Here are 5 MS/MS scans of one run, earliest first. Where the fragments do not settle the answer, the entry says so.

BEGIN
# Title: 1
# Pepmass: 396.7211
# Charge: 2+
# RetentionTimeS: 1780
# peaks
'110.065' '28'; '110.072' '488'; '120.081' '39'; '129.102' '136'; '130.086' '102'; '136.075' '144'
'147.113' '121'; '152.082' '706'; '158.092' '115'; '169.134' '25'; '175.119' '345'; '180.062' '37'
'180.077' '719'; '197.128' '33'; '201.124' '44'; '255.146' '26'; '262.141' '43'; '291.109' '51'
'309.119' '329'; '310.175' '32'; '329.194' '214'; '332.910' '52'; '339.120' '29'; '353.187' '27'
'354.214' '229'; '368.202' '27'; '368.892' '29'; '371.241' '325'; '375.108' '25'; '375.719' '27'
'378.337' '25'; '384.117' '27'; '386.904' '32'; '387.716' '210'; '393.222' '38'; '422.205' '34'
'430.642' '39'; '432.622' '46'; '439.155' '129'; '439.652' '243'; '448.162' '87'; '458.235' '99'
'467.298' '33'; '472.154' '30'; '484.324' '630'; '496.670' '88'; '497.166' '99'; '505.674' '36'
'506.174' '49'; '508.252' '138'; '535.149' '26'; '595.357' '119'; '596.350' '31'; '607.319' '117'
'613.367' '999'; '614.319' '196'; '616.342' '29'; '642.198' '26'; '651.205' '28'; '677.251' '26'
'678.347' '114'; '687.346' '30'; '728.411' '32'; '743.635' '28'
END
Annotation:
- y1+, 175.119
- y3+, 371.241
- y4+, 484.324
- y5+, 613.367
- b1+, 180.077
- b2+, 309.119
- b3+, 422.205
- y1-NH3+, 158.092
- y3-NH3+, 354.214
- y4-NH3+, 467.298
- y5-H2O+, 595.357
- b2-H2O+, 291.109
- a1+, 152.082
- prec-H2O++, 387.716
- int PV-CO, 169.134
- int PV, 197.128
- Imm-H, 110.072
Sequence: [Acetyl]-HELPVR
Confidence: 0.90
Molecular formula: C35H57N11O10
Calculated monoisotopic mass: 791.4290 Da
Protein match: HAUS augmin-like complex subunit 8 (HAUS8, Q9BT25)
Protein's organism: Homo sapiens
Order not shown by the fragments: P4-V5

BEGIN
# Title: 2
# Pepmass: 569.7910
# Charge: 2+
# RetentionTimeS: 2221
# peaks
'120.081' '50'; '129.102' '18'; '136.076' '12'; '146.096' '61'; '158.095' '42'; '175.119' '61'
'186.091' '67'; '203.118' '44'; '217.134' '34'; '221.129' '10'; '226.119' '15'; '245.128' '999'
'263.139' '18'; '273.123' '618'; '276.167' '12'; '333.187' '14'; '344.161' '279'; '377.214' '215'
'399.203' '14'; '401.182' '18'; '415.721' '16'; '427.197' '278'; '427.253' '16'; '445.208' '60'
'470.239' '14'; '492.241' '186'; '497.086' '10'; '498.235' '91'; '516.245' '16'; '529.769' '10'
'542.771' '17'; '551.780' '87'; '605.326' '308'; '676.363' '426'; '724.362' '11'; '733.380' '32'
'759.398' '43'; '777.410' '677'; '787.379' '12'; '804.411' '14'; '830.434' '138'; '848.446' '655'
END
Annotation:
- y1+, 175.119
- y2+, 276.167
- y3+, 377.214
- y4+, 492.241
- y5+, 605.326
- y6+, 676.363
- y7+, 777.410
- y8+, 848.446
- y7-H2O+, 759.398
- y8-H2O+, 830.434
- y8-H2O++, 415.721
- b2-H2O+, 273.123
- b3-H2O+, 344.161
- b4-H2O+, 445.208
- b5-H2O+, 516.245
- a2+, 263.139
- Imm-F, 120.081
Sequence: [Acetyl]-TFATALDTTR
Confidence: 0.99
Molecular formula: C49H79N13O18
Calculated monoisotopic mass: 1137.5666 Da
Protein match: HAUS augmin-like complex subunit 8 (HAUS8, Q9BT25)
Protein's organism: Homo sapiens
Order not shown by the fragments: T1-F2

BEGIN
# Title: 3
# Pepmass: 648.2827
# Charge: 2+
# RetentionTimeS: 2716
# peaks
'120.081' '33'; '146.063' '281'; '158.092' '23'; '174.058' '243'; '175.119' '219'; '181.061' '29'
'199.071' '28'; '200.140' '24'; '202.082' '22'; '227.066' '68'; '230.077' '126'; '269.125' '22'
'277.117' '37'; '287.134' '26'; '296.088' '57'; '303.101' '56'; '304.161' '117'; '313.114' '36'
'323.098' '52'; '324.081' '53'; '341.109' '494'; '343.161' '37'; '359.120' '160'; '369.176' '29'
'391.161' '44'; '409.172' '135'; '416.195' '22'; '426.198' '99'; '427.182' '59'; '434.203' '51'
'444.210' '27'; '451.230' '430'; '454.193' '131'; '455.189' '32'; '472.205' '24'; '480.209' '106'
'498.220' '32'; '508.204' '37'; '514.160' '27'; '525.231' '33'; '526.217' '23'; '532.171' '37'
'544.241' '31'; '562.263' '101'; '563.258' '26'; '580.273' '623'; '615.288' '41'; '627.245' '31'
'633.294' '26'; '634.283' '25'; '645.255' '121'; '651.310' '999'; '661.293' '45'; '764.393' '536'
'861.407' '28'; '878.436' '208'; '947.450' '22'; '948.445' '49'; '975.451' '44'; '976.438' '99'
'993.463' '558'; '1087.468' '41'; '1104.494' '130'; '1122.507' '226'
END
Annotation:
- y1+, 175.119
- y2+, 304.161
- y3+, 451.230
- y4+, 580.273
- y5+, 651.310
- y6+, 764.393
- y7+, 878.436
- y1-NH3+, 158.092
- y2-NH3+, 287.134
- y3-NH3+, 434.203
- y4-H2O+, 562.263
- y5-H2O+, 633.294
- y5-NH3+, 634.283
- y7-NH3+, 861.407
- y8-NH3+, 975.451
- y9-NH3+, 1104.494
- int EF, 277.117
- Imm-F, 120.081
Sequence: [Carbamyl]-MENNLAEFER
Confidence: 0.90
Molecular formula: C53H82N16O20S
Calculated monoisotopic mass: 1294.5612 Da
Protein match: HAUS augmin-like complex subunit 8 (HAUS8, Q9BT25)
Protein's organism: Homo sapiens
Order not shown by the fragments: M1-N3

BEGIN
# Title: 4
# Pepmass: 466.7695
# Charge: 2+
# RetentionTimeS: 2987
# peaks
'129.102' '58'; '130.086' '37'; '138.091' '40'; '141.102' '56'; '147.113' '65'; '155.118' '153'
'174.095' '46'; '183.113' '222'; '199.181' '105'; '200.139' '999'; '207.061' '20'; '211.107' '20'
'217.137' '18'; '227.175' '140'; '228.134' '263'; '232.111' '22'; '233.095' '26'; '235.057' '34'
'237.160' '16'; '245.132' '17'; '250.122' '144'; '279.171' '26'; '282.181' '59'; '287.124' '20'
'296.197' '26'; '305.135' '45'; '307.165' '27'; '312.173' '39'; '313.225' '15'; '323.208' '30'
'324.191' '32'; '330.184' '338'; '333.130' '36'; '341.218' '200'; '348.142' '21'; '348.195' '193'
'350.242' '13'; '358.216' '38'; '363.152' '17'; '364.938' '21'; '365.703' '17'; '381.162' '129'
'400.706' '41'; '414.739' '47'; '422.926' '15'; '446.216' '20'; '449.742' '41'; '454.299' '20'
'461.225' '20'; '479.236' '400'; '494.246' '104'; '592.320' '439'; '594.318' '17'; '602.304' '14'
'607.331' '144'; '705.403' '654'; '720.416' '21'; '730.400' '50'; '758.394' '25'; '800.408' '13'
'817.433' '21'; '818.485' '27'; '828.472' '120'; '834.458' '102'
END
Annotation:
- y1+, 147.113
- y4+, 479.236
- y5+, 592.320
- y6+, 705.403
- y7+, 818.485
- b2+, 228.134
- b3+, 341.218
- b4+, 454.299
- y1-H2O+, 129.102
- y1-NH3+, 130.086
- y4-H2O+, 461.225
- b3-H2O+, 323.208
- a2+, 200.139
- a3+, 313.225
- int LI-CO, 199.181
- int LM-CO, 217.137
- int LI, 227.175
- int LM, 245.132
- int ILM, 358.216
Sequence: [Carbamyl]-ALILMNSK
Confidence: 0.90
Molecular formula: C40H73N11O12S
Calculated monoisotopic mass: 931.5161 Da
Protein match: Protein PPP4R3C (PPP4R3C, Q6ZMV5)
Protein's organism: Homo sapiens
Order not shown by the fragments: M5-S7

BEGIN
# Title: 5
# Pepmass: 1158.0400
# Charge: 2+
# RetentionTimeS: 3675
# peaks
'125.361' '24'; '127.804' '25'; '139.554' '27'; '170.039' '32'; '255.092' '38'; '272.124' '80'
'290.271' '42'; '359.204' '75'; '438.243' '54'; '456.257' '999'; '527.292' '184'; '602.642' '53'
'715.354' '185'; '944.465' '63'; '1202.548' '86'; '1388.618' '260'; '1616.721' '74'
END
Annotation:
- y3+, 359.204
- y4+, 456.257
- y5+, 527.292
- y7+, 715.354
- y9+, 944.465
- y11+, 1202.548
- y12+, 1388.618
- y14+, 1616.721
- b3+, 272.124
- y4-H2O+, 438.243
Sequence: EAALANQEVWEETQGMAPPSR at M+1
Confidence: 0.65
Alternatives: EAALAN[Deamidated]QEVWEETQGMAPPSR 0.10; EAALANQ[Deamidated]EVWEETQGMAPPSR 0.10
Protein match: HAUS augmin-like complex subunit 8 (HAUS8, Q9BT25)
Protein's organism: Homo sapiens

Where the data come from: The sample was taken from Homo sapiens. The proteins had been digested by trypsin. Fragmented by HCD.